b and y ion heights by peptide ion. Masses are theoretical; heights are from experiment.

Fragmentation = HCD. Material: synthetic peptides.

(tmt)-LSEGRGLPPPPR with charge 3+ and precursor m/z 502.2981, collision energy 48
	175.12:32 [y1]
	233.64:8 [y4++]
	272.17:13 [y2]
	282.17:4 [y5++]
	343.25:18 [b1]
	369.22:25 [y3]
	386.73:16 [b5++]
	415.24:46 [b6++]
	430.29:15 [b2]
	466.28:36 [y4]
	471.78:100 [b7++]
	473.78:6 [y9++]
	520.31:5 [b8++]
	559.33:14 [b3]
	563.33:30 [y5]
	568.83:2 [b9++]
	581.82:2 [y11++]
	616.35:8 [b4]
	617.36:2 [b10++]
	665.89:1 [b11++]
	676.41:2 [y6]
	733.44:6 [y7]
	829.47:2 [b6]

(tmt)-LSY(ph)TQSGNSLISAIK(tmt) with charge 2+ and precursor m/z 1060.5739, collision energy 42
	343.25:62 [b1]
	376.28:100 [y1]
	430.29:44 [b2]
	489.36:43 [y2]
	560.40:26 [y3]
	647.43:55 [y4]
	673.32:17 [b3]
	760.51:14 [y5]
	774.36:14 [b4]
	873.60:9 [y6]
	902.42:23 [b5]
	960.63:5 [y7]
	989.45:4 [b6]
	1046.48:4 [b7]
	1131.69:4 [y9]
	1160.52:12 [b8]
	1473.72:5 [b11]

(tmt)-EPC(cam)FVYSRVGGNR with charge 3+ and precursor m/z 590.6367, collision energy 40
	175.12:70 [y1]
	289.16:3 [y2]
	329.69:3 [y6++]
	346.18:4 [y3]
	359.21:72 [b1]
	373.21:4 [y7++]
	403.20:25 [y4]
	454.74:3 [y8++]
	456.27:12 [b2]
	502.27:34 [y5]
	577.81:7 [y10++]
	616.30:72 [b3]
	634.82:6 [b8++]
	657.82:11 [y11++]
	684.35:3 [b9++]
	706.35:100 [y12++]
	745.41:3 [y7]
	763.36:60 [b4]
	798.40:16 [b12++]
	862.43:24 [b5]
	908.47:4 [y8]
	1007.54:3 [y9]
	1025.50:6 [b6]
	1154.61:1 [y10]